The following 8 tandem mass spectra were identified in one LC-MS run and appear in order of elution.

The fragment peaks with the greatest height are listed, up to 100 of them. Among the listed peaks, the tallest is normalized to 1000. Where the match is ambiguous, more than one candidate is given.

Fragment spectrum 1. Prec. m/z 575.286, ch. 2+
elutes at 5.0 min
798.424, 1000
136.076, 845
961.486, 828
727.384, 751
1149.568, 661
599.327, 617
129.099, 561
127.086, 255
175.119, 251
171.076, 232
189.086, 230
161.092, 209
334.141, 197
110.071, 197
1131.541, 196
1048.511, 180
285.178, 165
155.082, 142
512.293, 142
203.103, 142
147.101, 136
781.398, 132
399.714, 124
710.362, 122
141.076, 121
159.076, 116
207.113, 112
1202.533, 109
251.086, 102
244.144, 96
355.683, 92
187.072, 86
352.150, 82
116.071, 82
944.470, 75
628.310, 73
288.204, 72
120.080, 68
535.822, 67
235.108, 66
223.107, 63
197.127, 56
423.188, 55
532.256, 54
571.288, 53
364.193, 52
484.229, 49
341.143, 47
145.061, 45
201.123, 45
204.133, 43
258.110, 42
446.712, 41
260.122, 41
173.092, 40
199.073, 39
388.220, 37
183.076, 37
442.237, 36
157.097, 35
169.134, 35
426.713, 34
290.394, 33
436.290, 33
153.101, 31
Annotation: 110.071 H immonium | 136.076 Y immonium | 161.092 a2 | 171.076 b2-18 | 175.119 y1 | 189.086 b2 | 207.113 int(YA-28) | 235.108 int(YA) | 288.204 y2 | 334.141 b3-18 | 352.150 b3 | 355.683 y6-17^2 | 364.193 y6^2 | 399.714 y7^2 | 423.188 b4 | 512.293 y4 | 599.327 y5 | 710.362 y6-17 | 727.384 y6 | 781.398 y7-17 | 798.424 y7 | 961.486 y8 | 1048.511 y9 | 1149.568 precursor
ID: TSYAQSSHIR
Est. probability: 0.99
Other possibilities: none

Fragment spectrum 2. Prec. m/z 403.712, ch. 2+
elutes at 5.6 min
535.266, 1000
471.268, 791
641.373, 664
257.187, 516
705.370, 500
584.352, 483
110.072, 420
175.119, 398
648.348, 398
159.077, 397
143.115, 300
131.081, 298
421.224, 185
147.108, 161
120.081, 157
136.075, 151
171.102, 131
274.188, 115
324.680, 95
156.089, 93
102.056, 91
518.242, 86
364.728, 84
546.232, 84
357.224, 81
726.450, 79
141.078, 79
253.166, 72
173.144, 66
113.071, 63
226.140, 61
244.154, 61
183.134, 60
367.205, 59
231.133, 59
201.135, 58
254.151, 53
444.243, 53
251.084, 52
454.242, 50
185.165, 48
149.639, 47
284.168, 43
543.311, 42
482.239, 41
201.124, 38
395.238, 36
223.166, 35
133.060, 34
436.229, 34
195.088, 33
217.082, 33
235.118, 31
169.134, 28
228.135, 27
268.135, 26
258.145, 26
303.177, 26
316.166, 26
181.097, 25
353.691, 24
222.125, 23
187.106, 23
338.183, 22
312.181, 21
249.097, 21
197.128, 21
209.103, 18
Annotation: 131.081 a2 | 159.077 b2 | 175.119 y1 | 254.151 b3-18 | 268.135 y4^2 | 274.188 y2 | 316.166 y5-17^2 | 324.680 y5^2 | 357.224 y3-64 | 421.224 y3 | 471.268 y4-64 | 518.242 y4-17 | 535.266 y4 | 584.352 y5-64 | 641.373 y6-64 | 648.348 y5 | 705.370 y6
ID: TGLNM(+15.99)VR
Est. probability: 0.99
Other possibilities: none

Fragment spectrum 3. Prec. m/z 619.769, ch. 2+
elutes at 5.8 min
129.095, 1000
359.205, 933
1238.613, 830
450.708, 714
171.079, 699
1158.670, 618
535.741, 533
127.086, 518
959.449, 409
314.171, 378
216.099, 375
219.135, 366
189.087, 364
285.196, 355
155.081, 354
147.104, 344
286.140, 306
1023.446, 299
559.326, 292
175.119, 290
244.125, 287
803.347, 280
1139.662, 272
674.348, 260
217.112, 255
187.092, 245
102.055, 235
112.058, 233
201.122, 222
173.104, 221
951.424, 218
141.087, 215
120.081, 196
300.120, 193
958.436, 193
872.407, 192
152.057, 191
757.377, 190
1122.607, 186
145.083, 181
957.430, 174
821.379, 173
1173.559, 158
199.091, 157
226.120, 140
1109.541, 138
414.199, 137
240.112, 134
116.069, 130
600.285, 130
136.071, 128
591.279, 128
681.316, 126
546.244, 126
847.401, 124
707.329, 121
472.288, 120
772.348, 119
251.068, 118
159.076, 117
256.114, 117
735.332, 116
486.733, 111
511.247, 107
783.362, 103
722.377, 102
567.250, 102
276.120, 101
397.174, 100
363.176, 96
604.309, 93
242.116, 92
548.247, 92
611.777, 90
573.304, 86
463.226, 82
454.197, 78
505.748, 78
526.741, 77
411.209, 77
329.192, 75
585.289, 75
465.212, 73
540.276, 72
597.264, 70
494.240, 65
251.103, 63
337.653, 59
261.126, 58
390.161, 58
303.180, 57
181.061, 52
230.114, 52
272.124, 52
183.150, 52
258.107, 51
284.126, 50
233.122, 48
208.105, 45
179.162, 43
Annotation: 175.119 y1 | 216.099 b2 | 359.205 y3 | 472.288 y4 | 559.326 y5 | 674.348 y6 | 821.379 y7 | 959.449 y9-64 | 1023.446 y9
ID: TNSDM(+15.99)DSIPSR
Est. probability: 0.90
Other possibilities: none

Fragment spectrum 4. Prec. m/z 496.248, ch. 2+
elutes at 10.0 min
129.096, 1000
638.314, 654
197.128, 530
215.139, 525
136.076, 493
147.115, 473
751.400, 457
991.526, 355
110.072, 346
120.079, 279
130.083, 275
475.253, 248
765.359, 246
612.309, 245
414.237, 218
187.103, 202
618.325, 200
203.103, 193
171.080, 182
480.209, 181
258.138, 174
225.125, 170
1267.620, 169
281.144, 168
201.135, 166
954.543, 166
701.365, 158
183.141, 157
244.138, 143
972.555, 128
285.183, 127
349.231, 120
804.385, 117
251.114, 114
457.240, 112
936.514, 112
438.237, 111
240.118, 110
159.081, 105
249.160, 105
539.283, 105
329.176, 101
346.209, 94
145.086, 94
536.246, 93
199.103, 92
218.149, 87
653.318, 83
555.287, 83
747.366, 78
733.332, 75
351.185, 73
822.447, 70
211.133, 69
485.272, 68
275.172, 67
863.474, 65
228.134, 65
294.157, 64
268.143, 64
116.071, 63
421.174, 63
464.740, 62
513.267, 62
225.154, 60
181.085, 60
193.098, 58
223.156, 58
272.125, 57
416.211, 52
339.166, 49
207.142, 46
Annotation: 136.076 Y immonium | 147.115 y1 | 197.128 a2 | 225.125 b2 | 275.172 y2 | 339.166 b3 | 438.237 y3 | 536.246 b5-18 | 539.283 y4 | 653.318 y5
ID: (-17.03)-QLNNTYQK
Est. probability: 0.99
Other possibilities: none

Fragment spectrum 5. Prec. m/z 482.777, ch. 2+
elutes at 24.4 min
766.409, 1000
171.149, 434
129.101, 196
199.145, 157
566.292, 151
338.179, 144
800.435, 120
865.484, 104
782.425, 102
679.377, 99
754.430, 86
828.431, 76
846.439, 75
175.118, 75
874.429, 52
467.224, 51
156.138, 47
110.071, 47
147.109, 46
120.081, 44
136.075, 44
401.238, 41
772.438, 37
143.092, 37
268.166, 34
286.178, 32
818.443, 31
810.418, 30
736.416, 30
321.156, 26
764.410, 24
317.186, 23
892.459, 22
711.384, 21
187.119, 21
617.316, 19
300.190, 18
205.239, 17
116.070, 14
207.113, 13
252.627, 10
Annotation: 136.075 Y immonium | 171.149 a2 | 175.118 y1 | 199.145 b2 | 268.166 b3-18 | 286.178 b3 | 300.190 int(VSL) | 321.156 y2-17 | 338.179 y2 | 467.224 y3 | 566.292 y4 | 679.377 y5 | 766.409 y6 | 865.484 y7
ID: VVSLVEYR
Est. probability: 0.99
Other possibilities: none

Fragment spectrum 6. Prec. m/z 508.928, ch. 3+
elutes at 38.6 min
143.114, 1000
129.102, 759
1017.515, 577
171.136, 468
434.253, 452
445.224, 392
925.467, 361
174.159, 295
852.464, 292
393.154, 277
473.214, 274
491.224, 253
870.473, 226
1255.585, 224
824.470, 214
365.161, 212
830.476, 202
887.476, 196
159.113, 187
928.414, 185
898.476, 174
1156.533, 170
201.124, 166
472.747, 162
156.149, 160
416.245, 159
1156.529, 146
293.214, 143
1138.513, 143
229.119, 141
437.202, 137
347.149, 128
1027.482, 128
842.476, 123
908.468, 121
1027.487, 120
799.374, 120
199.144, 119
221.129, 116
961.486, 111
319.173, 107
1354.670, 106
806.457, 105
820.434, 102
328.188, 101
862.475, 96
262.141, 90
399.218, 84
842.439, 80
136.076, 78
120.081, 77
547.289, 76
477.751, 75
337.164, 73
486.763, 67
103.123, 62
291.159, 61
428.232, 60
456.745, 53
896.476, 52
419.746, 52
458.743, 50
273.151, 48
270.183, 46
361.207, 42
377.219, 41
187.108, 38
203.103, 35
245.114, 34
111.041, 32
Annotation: 129.102 y1-18 | 245.114 y2-17 | 262.141 y2 | 270.183 b3 | 361.207 y3 | 547.289 y4 | 799.374 y6 | 928.414 y7 | 1027.482 y8 | 1138.513 y9-18 | 1156.529 y9 | 1255.585 y10 | 1354.670 y11
ID: GIVVEVEHDWVDK
Est. probability: 0.90
Other possibilities: none

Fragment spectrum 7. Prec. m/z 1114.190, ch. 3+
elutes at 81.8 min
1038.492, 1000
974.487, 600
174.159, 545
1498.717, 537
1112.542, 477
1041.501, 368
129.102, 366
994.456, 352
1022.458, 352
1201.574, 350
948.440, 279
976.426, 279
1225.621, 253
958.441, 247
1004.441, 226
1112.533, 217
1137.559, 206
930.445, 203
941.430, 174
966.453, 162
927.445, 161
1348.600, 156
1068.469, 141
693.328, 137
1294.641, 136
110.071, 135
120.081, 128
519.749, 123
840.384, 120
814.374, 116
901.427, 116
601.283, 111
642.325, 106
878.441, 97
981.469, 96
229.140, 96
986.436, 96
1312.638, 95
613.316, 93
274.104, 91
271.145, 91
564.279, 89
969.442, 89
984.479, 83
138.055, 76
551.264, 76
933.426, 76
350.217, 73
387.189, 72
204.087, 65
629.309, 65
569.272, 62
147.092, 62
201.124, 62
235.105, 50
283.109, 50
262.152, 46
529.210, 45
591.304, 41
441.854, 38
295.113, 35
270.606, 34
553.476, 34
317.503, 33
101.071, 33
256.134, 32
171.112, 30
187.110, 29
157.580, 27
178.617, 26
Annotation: 110.071 H immonium | 120.081 F immonium | 201.124 int(LS) | 235.105 int(FS) | 274.104 int(SAD) | 295.113 int(FM(+15.99)) | 350.217 b3 | 387.189 int(LSAD) | 519.749 y8^2 | 529.210 int(FSFM(+15.99)) | 564.279 y4 | 601.283 y9^2 | 613.316 b11^2 | 642.325 b5 | 693.328 y5 | 814.374 b7 | 840.384 y6 | 927.445 b8 | 941.430 y7 | 1038.492 y8 | 1041.501 b9 | 1112.533 b10 | 1137.559 y9-64 | 1201.574 y9 | 1225.621 b11 | 1294.641 b12-18 | 1312.638 b12 | 1348.600 y10 | 1498.717 b14
ID: LVHYEGDLNALSADIFSFM(+15.99)YPTFEIM(+15.99)ER
Est. probability: 0.99
Other possibilities: none

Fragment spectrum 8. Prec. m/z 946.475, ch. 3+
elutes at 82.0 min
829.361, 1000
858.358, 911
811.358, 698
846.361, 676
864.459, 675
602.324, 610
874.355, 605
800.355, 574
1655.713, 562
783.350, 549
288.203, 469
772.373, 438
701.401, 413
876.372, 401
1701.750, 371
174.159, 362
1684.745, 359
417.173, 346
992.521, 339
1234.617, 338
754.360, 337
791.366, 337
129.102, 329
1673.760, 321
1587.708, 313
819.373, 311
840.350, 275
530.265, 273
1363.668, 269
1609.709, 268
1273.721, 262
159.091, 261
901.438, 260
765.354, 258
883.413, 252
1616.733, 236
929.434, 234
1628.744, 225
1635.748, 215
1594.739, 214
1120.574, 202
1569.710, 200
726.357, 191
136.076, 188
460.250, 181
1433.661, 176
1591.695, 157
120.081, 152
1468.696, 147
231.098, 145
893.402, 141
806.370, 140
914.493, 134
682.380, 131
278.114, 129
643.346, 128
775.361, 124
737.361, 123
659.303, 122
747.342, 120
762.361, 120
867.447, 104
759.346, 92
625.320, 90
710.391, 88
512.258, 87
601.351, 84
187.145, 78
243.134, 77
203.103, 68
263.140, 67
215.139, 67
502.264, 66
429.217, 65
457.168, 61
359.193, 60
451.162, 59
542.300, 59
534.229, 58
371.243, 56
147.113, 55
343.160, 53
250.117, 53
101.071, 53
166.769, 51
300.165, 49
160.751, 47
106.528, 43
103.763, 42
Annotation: 101.071 Q immonium | 136.076 Y immonium | 159.091 W immonium | 203.103 a2 | 231.098 b2 | 288.203 y2 | 343.160 int(NVE) | 417.173 b3 | 460.250 y4 | 502.264 a4 | 512.258 b4-18 | 530.265 b4 | 534.229 int(NQQY) | 542.300 int(EWLL) | 602.324 y6 | 643.346 b5 | 701.401 y7 | 772.373 b6 | 864.459 y8 | 867.447 b7-18 | 992.521 y9 | 1120.574 y10 | 1234.617 y11 | 1363.668 y12
ID: TEWLLEIVNYNVENQQYVAAGDLR
Est. probability: 0.99
Other possibilities: none

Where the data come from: Enzymatic digestion was performed using trypsin.